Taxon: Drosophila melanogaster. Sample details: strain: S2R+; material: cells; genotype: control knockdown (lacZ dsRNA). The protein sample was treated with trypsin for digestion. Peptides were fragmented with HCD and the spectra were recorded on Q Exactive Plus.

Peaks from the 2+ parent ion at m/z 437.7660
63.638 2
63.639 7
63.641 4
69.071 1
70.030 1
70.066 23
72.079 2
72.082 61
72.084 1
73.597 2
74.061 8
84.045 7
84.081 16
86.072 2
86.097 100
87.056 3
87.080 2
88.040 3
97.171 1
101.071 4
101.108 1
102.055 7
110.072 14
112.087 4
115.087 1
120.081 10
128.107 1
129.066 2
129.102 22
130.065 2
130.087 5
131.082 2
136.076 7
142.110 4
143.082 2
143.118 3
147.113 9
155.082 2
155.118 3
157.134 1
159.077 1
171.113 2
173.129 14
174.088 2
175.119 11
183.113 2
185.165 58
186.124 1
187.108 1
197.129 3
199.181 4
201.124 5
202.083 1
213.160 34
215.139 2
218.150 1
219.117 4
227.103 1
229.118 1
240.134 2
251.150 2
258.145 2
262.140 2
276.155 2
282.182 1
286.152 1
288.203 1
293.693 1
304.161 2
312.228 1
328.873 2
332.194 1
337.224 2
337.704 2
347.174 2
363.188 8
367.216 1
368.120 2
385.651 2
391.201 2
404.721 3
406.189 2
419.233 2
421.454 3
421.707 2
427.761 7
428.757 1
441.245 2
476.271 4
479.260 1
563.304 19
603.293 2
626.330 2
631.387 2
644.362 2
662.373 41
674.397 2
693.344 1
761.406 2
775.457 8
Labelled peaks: y1 = 147.113; y2 = 276.155; y3 = 363.188; y4 = 476.271; y5 = 563.304; y6 = 662.373; y7 = 775.457; b2 = 213.160; b3 = 312.228; y1-H2O = 129.102; y1-NH3 = 130.087; y2-H2O = 258.145; y6-H2O = 644.362; a2 = 185.165; parent-H2O++ = 428.757; SI-CO internal = 173.129; SI-H2O internal = 183.113; VS internal = 187.108; SI internal = 201.124; imm(V) = 72.082; imm(E-H2O) = 84.045; imm(K-NH3) = 84.081; imm(L/I) = 86.097; imm(K) = 101.108; imm(E) = 102.055
Putative IDs:
- VLVSISEK [0.99]
Chemical formula: C39H71N9O13
Theoretical neutral mass: 873.5171 Da
Precursor error: +0.4 ppm
Backbone bonds with an ion: 7 of 7
Neutral mass: 873.517 Da
Stretches of unproven order: none